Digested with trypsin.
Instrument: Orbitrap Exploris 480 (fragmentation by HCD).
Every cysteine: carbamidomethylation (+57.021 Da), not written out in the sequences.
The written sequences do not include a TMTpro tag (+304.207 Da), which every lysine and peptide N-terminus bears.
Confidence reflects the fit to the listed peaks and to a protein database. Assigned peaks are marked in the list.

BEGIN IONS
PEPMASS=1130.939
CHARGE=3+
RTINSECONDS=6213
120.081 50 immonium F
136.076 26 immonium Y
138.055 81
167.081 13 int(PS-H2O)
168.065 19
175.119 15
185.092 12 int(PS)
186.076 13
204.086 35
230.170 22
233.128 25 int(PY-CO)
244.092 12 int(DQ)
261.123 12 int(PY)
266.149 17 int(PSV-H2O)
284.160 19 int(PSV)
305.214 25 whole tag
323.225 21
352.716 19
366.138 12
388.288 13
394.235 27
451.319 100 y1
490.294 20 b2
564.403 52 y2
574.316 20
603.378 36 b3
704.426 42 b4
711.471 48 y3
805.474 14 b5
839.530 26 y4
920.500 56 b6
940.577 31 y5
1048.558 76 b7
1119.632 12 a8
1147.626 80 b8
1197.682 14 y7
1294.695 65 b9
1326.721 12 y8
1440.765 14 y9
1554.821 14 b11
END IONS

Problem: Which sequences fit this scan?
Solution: GQLTTDQVFPYPSVLNEEQTQFLK
Est. probability: 0.99

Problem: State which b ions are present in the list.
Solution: b2, b3, b4, b5, b6, b7, b8, b9 and b11.

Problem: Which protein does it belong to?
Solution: Very long-chain specific acyl-CoA dehydrogenase, mitochondrial (ACADVL, P49748), residues 80 to 103.